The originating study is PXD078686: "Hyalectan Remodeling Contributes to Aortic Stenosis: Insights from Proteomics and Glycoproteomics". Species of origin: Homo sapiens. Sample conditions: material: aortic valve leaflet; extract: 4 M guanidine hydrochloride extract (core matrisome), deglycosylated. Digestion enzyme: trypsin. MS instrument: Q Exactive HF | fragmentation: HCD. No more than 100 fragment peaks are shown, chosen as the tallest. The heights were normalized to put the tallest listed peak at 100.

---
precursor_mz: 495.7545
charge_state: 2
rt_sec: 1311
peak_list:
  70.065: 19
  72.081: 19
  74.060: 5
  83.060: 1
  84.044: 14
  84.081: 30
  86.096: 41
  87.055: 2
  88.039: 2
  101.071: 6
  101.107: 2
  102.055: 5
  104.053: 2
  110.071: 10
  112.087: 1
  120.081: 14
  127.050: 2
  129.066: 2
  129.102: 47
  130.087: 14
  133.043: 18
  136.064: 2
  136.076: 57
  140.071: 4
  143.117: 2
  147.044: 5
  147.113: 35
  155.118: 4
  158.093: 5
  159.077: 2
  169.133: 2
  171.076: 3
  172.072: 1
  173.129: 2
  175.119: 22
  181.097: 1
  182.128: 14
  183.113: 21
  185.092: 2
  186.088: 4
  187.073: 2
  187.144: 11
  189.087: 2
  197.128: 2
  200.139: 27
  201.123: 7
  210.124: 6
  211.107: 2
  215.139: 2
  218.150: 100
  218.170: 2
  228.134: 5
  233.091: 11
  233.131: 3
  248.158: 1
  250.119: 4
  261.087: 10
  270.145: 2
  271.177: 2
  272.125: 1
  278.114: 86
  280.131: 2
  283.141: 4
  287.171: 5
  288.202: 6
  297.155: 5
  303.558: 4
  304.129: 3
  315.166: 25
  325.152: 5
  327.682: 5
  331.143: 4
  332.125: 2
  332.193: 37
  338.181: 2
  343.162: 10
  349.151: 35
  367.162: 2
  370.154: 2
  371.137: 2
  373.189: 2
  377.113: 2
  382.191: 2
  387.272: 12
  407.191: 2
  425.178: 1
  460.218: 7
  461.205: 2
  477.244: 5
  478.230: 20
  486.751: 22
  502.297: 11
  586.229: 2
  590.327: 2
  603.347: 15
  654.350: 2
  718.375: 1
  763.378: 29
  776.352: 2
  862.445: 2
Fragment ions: y1 (175.119) | y2 (288.202) | y3 (387.272) | y4 (502.297) | y5 (603.347) | y6 (763.378) | y6²⁺ (382.191) | y7 (862.445) | b2 (228.134) | y1-NH3 (158.093) | y2-NH3 (271.177) | y6-H2O²⁺ (373.189) | b2-H2O (210.124) | b2-NH3 (211.107) | b3-H2O (370.154) | b3-NH3 (371.137) | b5-H2O (586.229) | a1 (101.071) | a2 (200.139) | precursor-H2O²⁺ (486.751) | int. C(cam)TD (377.113) | Imm-V (72.081) | Imm-T (74.060) | Imm-Q-NH3 (84.044) | Imm-L/I (86.096) | Imm-D (88.039) | Imm-R-NH3 (112.087) | Imm-C(cam) (133.043)
Proposed peptides:
1. QVC(cam)TDVIR | almost certain, 99%
Molecular formula: C40H71N13O14S | Calculated mass: 989.4964 Da | Mass error: -2.0 ppm | Bonds covered: 7 of 7 | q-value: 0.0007 | Species: Homo sapiens | Neutral mass: 989.494 Da | Residues the ladder does not order: none